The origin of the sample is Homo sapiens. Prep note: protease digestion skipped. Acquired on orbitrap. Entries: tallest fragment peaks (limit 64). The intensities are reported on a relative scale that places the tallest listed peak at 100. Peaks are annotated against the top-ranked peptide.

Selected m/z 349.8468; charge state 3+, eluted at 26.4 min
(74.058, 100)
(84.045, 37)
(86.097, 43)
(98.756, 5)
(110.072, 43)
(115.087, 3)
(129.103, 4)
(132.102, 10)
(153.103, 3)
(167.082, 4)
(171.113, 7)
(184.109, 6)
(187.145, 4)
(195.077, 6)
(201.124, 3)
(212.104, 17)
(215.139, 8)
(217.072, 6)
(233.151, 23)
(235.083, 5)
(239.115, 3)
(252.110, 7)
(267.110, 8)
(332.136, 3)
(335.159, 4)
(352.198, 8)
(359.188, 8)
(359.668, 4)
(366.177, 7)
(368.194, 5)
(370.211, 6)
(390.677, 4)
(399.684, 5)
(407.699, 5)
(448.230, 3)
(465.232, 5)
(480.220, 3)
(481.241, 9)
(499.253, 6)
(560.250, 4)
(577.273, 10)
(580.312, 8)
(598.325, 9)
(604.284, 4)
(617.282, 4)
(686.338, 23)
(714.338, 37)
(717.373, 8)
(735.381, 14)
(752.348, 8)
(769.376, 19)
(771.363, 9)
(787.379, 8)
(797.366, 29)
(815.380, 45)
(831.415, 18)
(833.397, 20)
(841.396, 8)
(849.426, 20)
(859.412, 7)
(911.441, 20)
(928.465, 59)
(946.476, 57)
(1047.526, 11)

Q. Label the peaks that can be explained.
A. 84.045 (imm. E-H2O) | 86.097 (imm. L/I) | 110.072 (imm. H) | 132.102 (y1+) | 171.113 (a2+) | 184.109 (internal PN-CO) | 212.104 (internal PN) | 215.139 (y2-H2O+) | 233.151 (y2+) | 239.115 (internal HT) | 252.110 (internal NH) | 267.110 (internal EH) | 352.198 (y3-H2O+) | 359.188 (y6-H2O++) | 366.177 (internal HVE) | 368.194 (y6++) | 370.211 (y3+) | 399.684 (b7-NH3++) | 448.230 (internal PNHV) | 465.232 (y8-NH3++) | 480.220 (internal NHVE) | 481.241 (y4-H2O+) | 499.253 (y4+) | 577.273 (internal PNHVE) | 580.312 (y5-H2O+) | 598.325 (y5+) | 714.338 (internal PNHVEH) | 717.373 (y6-H2O+) | 735.381 (y6+) | 797.366 (b7-H2O+) | 815.380 (b7+) | 831.415 (y7-H2O+) | 849.426 (y7+) | 928.465 (y8-H2O+) | 946.476 (y8+) | 1047.526 (prec+)

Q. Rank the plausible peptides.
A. TPNHVEHTL
Confidence in the match: 99%
Competing matches: -

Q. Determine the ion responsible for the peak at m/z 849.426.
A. m/z 849.426 is labelled y7+, which refers to the last 7 residues (NHVEHTL), charge 1+.